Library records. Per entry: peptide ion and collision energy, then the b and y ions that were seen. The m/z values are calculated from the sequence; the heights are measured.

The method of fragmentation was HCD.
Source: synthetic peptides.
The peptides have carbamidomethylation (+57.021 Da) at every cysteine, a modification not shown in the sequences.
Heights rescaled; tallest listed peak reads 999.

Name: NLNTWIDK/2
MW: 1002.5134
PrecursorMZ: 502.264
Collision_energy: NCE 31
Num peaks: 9
147.113 120 y(1)
228.134 290 b(2)
262.140 270 y(2)
342.177 30 b(3)
375.224 220 y(3)
561.303 180 y(4)
662.351 250 y(5)
776.394 999 y(6)
889.478 90 y(7)

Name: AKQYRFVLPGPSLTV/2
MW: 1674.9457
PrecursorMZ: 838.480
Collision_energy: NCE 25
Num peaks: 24
200.139 20 b(2)
219.134 60 y(2)
328.198 20 b(3)
332.218 20 y(3)
516.303 50 y(5)
552.322 20 b(9)++
573.324 30 y(6)
580.832 20 b(10)++
629.359 30 b(11)++
647.362 20 b(5)
670.377 869 y(7)
672.875 150 b(12)++
729.417 340 b(13)++
779.941 400 b(14)++
783.461 160 y(8)
794.431 20 b(6)
893.499 180 b(7)
1006.583 999 b(8)
1103.636 20 b(9)
1160.657 80 b(10)
1185.699 20 y(11)
1344.742 20 b(12)
1348.762 20 y(12)
1457.826 40 b(13)

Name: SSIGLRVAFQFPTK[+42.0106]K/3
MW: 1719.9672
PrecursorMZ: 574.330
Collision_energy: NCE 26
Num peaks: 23
147.113 20 y(1)
175.071 80 b(2)
258.163 110 y(4)++
317.218 60 y(2)
331.697 80 y(5)++
418.266 50 y(3)
466.272 20 b(9)++
515.319 539 y(4)
530.301 90 b(10)++
603.835 30 b(11)++
632.364 50 y(10)++
662.387 250 y(5)
688.906 80 y(11)++
713.430 20 b(7)
717.417 999 y(12)++
773.959 500 y(13)++
784.468 120 b(8)
790.446 50 y(6)
817.475 60 y(14)++
931.536 110 b(9)
937.514 50 y(7)
1059.595 150 b(10)
1206.663 20 b(11)

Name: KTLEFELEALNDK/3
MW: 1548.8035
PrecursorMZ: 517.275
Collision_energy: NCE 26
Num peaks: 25
147.113 50 y(1)
230.150 20 b(2)
245.137 10 y(4)++
262.140 90 y(2)
280.656 50 y(5)++
343.234 40 b(3)
345.177 20 y(6)++
374.697 80 b(6)++
376.183 260 y(3)
401.719 120 y(7)++
431.239 10 b(7)++
472.277 200 b(4)
489.267 370 y(4)
495.761 30 b(8)++
539.774 10 y(9)++
560.304 849 y(5)
619.345 310 b(5)
644.843 20 b(11)++
689.346 879 y(6)
748.388 999 b(6)
802.430 340 y(7)
861.472 390 b(7)
931.473 40 y(8)
990.514 130 b(8)
1061.551 60 b(9)

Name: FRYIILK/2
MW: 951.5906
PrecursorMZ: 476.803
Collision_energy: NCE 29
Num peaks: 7
147.113 639 y(1)
260.197 370 y(2)
373.281 70 y(3)
467.240 110 b(3)
580.324 559 b(4)
693.408 999 b(5)
806.492 500 b(6)

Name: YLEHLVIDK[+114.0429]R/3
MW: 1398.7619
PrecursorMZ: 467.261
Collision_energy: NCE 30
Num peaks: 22
175.119 140 y(1)
209.132 20 y(2)++
272.132 30 b(4)++
277.155 110 b(2)
323.188 70 y(4)++
328.674 70 b(5)++
378.208 30 b(6)++
406.197 10 b(3)
417.257 979 y(2)
497.793 509 y(7)++
532.284 749 y(3)
543.256 330 b(4)
562.315 300 y(8)++
618.857 569 y(9)++
645.368 999 y(4)
656.340 360 b(5)
744.436 659 y(5)
755.409 220 b(6)
857.520 420 y(6)
868.493 10 b(7)
983.520 30 b(8)
994.579 30 y(7)

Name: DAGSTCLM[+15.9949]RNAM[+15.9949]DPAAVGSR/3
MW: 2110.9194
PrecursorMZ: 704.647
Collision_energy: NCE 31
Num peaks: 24
175.119 50 y(1)
187.071 310 b(2)
244.093 190 b(3)
319.172 80 y(3)
329.188 190 y(7)++
331.125 70 b(4)
418.241 130 y(4)
432.173 10 b(5)
460.219 10 y(9)++
489.278 170 y(5)
560.315 130 y(6)
597.255 50 b(11)++
630.809 150 y(12)++
657.368 999 y(7)
760.869 160 y(14)++
772.395 220 y(8)
840.884 240 y(15)++
891.408 200 y(16)++
919.430 90 y(9)
934.924 60 y(17)++
963.435 200 y(18)++
990.467 40 y(10)
1008.424 20 b(9)
1193.504 10 b(11)

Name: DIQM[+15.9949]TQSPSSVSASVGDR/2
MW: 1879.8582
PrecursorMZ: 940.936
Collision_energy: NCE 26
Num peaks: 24
175.119 80 y(1)
229.118 60 b(2)
290.146 40 y(2)
347.167 310 y(3)
357.177 210 b(3)
446.236 100 y(4)
504.212 220 b(4)
533.268 210 y(5)
604.305 110 y(6)
605.260 160 b(5)
638.810 10 y(13)++
691.337 480 y(7)
733.319 80 b(6)
762.852 40 y(15)++
790.405 80 y(8)
820.351 230 b(7)
826.881 130 y(16)++
877.437 110 y(9)
964.469 40 y(10)
1061.522 999 y(11)
1148.554 639 y(12)
1276.613 240 y(13)
1377.661 270 y(14)
1524.696 70 y(15)

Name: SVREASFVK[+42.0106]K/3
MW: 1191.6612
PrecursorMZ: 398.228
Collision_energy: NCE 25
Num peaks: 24
147.113 80 y(1)
159.113 370 y(2)++
172.108 10 b(3)++
187.108 70 b(2)
208.647 80 y(3)++
236.629 30 b(4)++
272.148 70 b(5)++
282.181 190 y(4)++
315.664 70 b(6)++
317.218 719 y(2)
325.697 40 y(5)++
343.209 50 b(3)
389.198 10 b(7)++
416.287 999 y(3)
472.251 150 b(4)
503.788 599 y(8)++
523.785 20 b(9)++
543.289 400 b(5)
553.322 130 y(9)++
563.355 549 y(4)
630.321 549 b(6)
650.387 230 y(5)
721.424 10 y(6)
777.389 170 b(7)

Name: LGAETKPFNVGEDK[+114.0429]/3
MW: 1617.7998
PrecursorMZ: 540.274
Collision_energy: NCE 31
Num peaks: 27
171.113 939 b(2)
242.150 280 b(3)
261.156 709 y(1)
331.161 40 y(5)++
371.193 120 b(4)
376.183 719 y(2)
472.240 70 b(5)
479.753 100 b(9)++
505.225 300 y(3)
510.243 60 y(8)++
529.287 50 b(10)++
557.798 20 b(11)++
562.247 729 y(4)
574.291 50 y(9)++
600.335 70 b(6)
624.815 130 y(10)++
661.315 310 y(5)
689.336 140 y(11)++
724.854 989 y(12)++
753.365 999 y(13)++
775.358 110 y(6)
844.456 60 b(8)
958.499 230 b(9)
1019.479 589 y(8)
1057.568 40 b(10)
1147.574 70 y(9)
1248.622 40 y(10)

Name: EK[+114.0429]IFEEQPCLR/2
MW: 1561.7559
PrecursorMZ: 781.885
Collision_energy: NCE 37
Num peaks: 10
175.119 190 y(1)
288.203 60 y(2)
372.188 190 b(2)
485.272 120 b(3)
545.286 450 y(4)
673.345 240 y(5)
802.388 310 y(6)
931.430 420 y(7)
1078.499 999 y(8)
1191.583 719 y(9)

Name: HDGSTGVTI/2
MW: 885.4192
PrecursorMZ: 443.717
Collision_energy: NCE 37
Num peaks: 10
132.102 999 y(1)
233.150 929 y(2)
253.093 739 b(2)
310.115 210 b(3)
378.170 50 b(8)++
397.147 130 b(4)
498.194 70 b(5)
555.216 869 b(6)
654.284 310 b(7)
755.332 40 b(8)

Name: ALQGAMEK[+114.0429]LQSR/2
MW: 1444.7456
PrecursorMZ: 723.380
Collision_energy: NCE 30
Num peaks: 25
175.119 110 y(1)
185.128 170 b(2)
262.151 180 y(2)
313.187 130 b(3)
370.208 80 b(4)
390.210 200 y(3)
437.741 20 y(6)++
441.246 80 b(5)
503.294 270 y(4)
538.779 30 y(8)++
567.290 60 y(9)++
572.286 20 b(6)
631.320 200 y(10)++
636.324 10 b(11)++
687.862 70 y(11)++
701.329 40 b(7)
745.432 270 y(5)
874.474 699 y(6)
943.467 40 b(8)
1005.515 509 y(7)
1056.551 20 b(9)
1076.552 210 y(8)
1133.573 999 y(9)
1184.609 20 b(10)
1261.632 180 y(10)